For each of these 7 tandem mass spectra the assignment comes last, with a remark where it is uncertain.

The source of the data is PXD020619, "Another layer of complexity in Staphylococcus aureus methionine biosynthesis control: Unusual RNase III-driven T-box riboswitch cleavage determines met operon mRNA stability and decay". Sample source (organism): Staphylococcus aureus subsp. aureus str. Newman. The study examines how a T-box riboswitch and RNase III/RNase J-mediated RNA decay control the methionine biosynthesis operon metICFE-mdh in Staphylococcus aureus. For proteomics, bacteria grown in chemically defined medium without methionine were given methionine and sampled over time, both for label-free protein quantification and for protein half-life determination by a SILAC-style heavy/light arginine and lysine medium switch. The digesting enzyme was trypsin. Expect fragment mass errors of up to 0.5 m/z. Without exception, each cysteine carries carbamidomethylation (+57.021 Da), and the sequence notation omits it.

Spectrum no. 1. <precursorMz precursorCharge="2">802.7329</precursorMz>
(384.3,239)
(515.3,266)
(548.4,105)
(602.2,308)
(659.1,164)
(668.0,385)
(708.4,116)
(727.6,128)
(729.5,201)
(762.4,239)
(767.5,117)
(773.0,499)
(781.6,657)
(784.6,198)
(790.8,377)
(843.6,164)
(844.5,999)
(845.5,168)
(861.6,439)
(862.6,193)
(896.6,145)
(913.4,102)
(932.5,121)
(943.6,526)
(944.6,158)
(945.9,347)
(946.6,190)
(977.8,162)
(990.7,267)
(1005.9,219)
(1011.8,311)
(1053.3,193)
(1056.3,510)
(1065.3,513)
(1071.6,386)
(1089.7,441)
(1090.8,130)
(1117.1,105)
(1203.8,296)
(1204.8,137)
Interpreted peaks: nothing assigned
Top hit: no confident match

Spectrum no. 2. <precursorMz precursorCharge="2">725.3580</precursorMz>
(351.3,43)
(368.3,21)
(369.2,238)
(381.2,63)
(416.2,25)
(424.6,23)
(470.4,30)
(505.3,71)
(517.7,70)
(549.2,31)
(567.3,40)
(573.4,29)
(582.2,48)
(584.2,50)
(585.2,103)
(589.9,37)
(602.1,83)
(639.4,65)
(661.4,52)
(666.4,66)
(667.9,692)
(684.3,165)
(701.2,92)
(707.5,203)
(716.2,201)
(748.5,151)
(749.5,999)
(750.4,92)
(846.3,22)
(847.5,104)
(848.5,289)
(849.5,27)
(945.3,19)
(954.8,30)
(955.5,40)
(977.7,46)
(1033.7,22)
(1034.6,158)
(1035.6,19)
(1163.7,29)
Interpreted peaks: nothing assigned
Top hit: no confident match

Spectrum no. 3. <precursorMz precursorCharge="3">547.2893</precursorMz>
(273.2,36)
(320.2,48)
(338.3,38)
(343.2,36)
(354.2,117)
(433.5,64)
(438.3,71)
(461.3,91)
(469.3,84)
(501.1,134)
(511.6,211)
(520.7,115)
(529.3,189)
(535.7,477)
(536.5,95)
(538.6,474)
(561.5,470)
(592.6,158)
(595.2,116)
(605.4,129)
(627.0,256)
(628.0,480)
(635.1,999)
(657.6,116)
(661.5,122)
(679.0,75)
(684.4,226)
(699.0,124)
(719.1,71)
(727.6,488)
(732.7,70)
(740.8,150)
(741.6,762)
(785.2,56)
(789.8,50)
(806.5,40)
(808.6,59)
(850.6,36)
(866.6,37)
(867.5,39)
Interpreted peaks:
| m/z | ion |
|---|---|
| 469.3 | y(4) |
| 867.5 | y(8) |
| 727.6 | y(14)++ |
| 785.2 | y(15)++ |
| 529.3 | b(6) |
| 635.1 | b(13)++ |
| 699.0 | b(14)++ |
| 850.6 | y(8)-NH3 |
| 520.7 | b(11)-H2O++ |
| 343.2 | a(4) |
| 354.2 | y(3)-H2O or b(4)-NH3 |
Top hit: ADALTGEDLTAIPQPK, 0.35

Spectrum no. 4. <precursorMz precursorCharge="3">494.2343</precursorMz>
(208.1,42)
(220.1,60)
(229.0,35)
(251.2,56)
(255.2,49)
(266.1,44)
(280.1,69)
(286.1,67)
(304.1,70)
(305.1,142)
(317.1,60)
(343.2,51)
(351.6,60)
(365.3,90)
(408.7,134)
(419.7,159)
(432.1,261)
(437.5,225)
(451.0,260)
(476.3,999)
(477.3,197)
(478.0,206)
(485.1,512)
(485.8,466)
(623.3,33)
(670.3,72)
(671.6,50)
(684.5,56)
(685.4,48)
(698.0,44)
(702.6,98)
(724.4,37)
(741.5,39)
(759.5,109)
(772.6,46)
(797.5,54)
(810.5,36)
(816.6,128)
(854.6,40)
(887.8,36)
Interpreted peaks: nothing assigned
Top hit: no confident match

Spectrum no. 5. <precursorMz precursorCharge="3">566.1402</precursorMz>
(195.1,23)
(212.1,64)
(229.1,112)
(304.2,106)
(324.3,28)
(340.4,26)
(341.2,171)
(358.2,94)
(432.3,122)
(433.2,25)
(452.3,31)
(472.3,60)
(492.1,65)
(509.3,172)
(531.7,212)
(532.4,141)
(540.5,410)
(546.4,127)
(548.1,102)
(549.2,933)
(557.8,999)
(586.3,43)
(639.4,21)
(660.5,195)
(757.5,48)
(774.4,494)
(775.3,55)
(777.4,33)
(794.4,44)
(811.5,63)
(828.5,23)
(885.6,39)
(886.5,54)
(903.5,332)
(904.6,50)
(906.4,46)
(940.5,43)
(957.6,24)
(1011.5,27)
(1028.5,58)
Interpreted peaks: nothing assigned
Top hit: no confident match

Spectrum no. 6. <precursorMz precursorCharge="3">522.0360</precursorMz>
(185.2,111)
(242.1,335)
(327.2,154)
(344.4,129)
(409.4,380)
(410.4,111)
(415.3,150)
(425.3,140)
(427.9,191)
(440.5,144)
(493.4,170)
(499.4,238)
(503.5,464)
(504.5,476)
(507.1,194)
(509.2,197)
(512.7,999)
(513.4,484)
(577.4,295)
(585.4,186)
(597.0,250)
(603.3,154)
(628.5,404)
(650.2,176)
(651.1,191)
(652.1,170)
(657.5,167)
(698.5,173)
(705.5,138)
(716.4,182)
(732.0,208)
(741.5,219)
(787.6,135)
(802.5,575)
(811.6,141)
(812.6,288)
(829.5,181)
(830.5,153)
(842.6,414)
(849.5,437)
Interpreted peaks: nothing assigned
Top hit: unknown

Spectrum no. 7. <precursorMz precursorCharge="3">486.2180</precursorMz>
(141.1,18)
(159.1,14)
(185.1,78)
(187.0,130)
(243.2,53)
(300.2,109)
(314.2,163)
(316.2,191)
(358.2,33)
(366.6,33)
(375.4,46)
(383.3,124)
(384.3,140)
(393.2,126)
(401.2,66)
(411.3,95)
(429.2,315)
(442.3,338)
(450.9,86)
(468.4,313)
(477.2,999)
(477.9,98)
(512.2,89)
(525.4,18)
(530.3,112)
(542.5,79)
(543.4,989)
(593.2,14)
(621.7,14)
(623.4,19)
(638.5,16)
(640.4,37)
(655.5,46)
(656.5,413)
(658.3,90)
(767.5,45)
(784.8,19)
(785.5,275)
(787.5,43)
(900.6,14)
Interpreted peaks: nothing assigned
Top hit: unidentified